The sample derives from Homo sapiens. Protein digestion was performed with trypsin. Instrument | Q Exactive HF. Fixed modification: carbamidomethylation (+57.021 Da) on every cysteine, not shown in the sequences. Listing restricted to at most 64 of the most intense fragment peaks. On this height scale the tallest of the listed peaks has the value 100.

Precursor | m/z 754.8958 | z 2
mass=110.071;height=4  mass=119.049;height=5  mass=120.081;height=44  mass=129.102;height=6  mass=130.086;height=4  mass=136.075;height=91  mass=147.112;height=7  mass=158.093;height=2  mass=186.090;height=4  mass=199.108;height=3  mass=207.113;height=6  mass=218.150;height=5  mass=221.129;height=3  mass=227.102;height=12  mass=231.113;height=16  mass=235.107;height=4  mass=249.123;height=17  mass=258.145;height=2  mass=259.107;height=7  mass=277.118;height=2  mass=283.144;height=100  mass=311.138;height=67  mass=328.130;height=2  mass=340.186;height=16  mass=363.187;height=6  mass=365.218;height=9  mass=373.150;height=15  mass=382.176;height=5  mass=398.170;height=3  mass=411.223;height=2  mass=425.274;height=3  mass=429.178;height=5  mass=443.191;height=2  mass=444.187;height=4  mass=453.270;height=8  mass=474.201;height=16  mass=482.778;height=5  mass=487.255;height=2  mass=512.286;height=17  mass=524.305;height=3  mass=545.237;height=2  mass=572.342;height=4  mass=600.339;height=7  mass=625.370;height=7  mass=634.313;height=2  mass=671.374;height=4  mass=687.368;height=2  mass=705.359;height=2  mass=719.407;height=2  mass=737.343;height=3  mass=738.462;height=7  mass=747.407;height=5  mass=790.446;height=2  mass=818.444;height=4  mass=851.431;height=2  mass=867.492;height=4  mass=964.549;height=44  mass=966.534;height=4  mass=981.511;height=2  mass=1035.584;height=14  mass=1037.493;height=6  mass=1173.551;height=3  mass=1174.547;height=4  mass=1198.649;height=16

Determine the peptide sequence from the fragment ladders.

Precursor record: m/z 754.8958 | charge 2+ | neutral mass 1507.777 Da.

The y series is read from the C-terminus and starts from water plus a proton (19.018):
y1 147.112: +128.094 = K
y2 218.150: +71.038 = A
y3 365.218: +147.068 = F
y4 512.286: +147.068 = F
y5 625.370: +113.084 = L/I
y7 867.492: +242.122 = a gap consistent with E + L/I, or K + N
y8 964.549: +97.057 = P
y9 1035.584: +71.035 = A
y10 1198.649: +163.065 = Y
From the last y ion to the intact peptide (MH+): 310.14 = a gap consistent with F + Y

b series (read from the N-terminus; start 1.007, a proton):
b2 311.138: +310.131 = a gap consistent with F + Y
b3 474.201: +163.063 = Y
b4 545.237: +71.036 = A

From these steps alone: [gap 310.131]YAP[gap 242.122]LFFAK. Each L may be isoleucine.

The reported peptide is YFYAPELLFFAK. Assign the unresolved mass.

310.131 Da is YF, whose residues add up to 310.132.
242.122 Da is EL, whose residues add up to 242.127.
The whole peptide comes to 1507.775 Da, against 1507.777 measured.

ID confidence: 99%
Fragment matches:
imm(F)	120.08
y1-H2O	129.10
y1-NH3	130.09
imm(Y)	136.08
y1	147.11
internal PE-CO	199.11
internal YA-CO	207.11
y2	218.15
internal PE	227.10
internal YA	235.11
a2	283.14
b2	311.14
internal PEL	340.19
y3	365.22
internal FYA	382.18
internal APEL	411.22
internal PELL	453.27
b3	474.20
y8++	482.78
y4	512.29
b4	545.24
internal PELLF	600.34
y5	625.37
internal PELLFF	747.41
y7	867.49
y8	964.55
y9	1035.58
y10	1198.65